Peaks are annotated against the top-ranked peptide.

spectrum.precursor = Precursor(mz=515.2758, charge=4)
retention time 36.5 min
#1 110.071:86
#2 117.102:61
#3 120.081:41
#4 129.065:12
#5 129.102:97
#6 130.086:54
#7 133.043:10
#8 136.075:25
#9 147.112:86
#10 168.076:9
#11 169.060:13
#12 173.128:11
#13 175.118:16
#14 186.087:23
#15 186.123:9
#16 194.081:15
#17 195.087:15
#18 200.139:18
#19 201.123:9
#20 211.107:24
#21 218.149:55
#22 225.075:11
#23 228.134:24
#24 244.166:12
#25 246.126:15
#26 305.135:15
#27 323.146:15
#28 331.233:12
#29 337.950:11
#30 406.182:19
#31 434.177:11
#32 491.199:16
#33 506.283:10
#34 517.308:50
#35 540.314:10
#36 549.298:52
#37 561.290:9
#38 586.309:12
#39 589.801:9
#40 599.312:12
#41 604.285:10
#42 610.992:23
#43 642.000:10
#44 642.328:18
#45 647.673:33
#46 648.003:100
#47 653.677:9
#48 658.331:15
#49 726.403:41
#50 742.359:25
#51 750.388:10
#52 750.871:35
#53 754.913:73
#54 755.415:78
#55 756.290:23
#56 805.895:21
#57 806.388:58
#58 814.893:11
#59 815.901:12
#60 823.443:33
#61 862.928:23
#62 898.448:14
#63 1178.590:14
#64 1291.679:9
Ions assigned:
- y1 +K, 147.112
- y2 +A, 218.149
- y3 +I, 331.233
- y9 2+, 540.314
- y12 2+ +PFQ, 726.403
- y13 2+ +G, 754.913
- y14 2+ +H, 823.443
- y14 3+, 549.298
- y16 3+ +GQ, 610.992
- y17 3+ +Q, 653.677
- b2 +VQ, 228.134
- y1-H2O, 129.102
- y1-NH3, 130.086
- y2-NH3, 201.123
- b2-NH3, 211.107
- a2, 200.139
- int GQH, 323.146
- H immonium, 110.071
- F immonium, 120.081
- Y immonium, 136.075
- y13 2+ isotope, 755.415
Possible peptides:
1. VQGQHGPFQSTRIYQIAK (prob. 99%)
Modified residues: none
Precursor mass error: -3.2 ppm
Cleavages seen: 9 of 17
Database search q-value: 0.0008
Order taken from the database: G3-Q4, P7-Q9, S10-Q15

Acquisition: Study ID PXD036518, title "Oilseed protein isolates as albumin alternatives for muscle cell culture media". Conditions of this sample: organism: Brassica napus; material: rapeseed protein isolate; extract: alkaline extraction, acid precipitation, soluble at pH 7.2, ultrafiltration 3 kDa. The protein sample was treated with trypsin for digestion. Instrument used: Orbitrap Exploris 480. Fragmentation used: HCD.